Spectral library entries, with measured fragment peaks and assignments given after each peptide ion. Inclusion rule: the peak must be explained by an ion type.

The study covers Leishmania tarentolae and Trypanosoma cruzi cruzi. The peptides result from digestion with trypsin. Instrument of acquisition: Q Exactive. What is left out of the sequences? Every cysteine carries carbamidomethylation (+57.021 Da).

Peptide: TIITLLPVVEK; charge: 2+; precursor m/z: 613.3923
86.097	31	L/I immonium
147.113	2	y1
187.144	100	a2
197.129	7	b2-H2O
199.180	2	internal-II-CO
215.139	57	b2
227.175	2	internal-II
258.145	2	y2-H2O
276.155	3	y2
296.196	5	internal-PVV
310.212	9	b3-H2O
328.223	8	b3
375.224	7	y3
409.282	1	internal-LPVV
411.260	6	b4-H2O
423.298	1	internal-LLPV
429.270	3	b4
441.307	1	internal-IITL
524.343	2	b5-H2O
553.333	1	y5-H2O
571.345	30	y5
637.426	1	b6-H2O
684.430	14	y6
797.512	11	y7
898.561	21	y8
993.627	1	y9-H2O
1011.645	19	y9
Confidence: 0.99

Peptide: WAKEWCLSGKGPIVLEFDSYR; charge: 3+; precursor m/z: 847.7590
175.119	28	y1
186.124	24	internal-GK
230.128	26	a2
425.212	43	y3
498.233	15	b4-NH3
515.261	40	b4
540.241	14	y4
687.312	54	y5
740.891	16	y13++
762.055	23	y19+++
784.402	37	y14++
816.348	73	y6
840.954	22	y15++
920.971	28	y16++
929.432	100	y7
992.523	17	b17-H2O++
1014.006	44	y17++
1028.504	73	y8
1078.528	45	y18++
1142.575	35	y19++
1178.092	23	y20++
1238.640	54	y10
1295.657	98	y11
1567.792	27	y14
Confidence: 0.99

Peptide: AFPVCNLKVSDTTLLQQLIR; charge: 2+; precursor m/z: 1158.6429
175.119	14	y1
191.117	10	a2
197.128	11	internal-PV
219.112	8	b2
275.080	9	internal-CN
316.166	14	b3
357.157	19	internal-PVC
388.164	10	internal-CNL
471.200	18	internal-PVCN
529.345	9	y4
584.285	26	internal-PVCNL
657.404	14	y5
712.379	18	internal-PVCNLK
770.488	13	y6
785.362	8	b7-NH3
802.390	13	b7
951.525	17	y16++
952.027	21	y16++ isotope
984.625	8	y8
1029.552	21	b9
1041.076	14	y18-NH3++
1049.588	100	y18++
1085.665	37	y9
1150.136	13	p-NH3++
1200.696	17	y10
1231.615	8	b11
1287.724	93	y11
1386.794	79	y12
1514.887	62	y13
1627.973	17	y14
1742.019	18	y15
1902.042	18	y16
Confidence: 0.99

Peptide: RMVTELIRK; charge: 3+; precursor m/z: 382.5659
84.045	20	E-H2O immonium
84.081	21	K-NH3 immonium
86.097	100	L/I immonium
102.055	34	E immonium
129.103	6	y1-H2O
130.087	7	y1-NH3
147.113	9	y1
288.148	14	b2
359.221	9	a3
387.215	16	b3
416.297	19	y3
488.266	14	b4
529.381	16	y4
617.306	14	b5
658.423	12	y5
Confidence: 0.99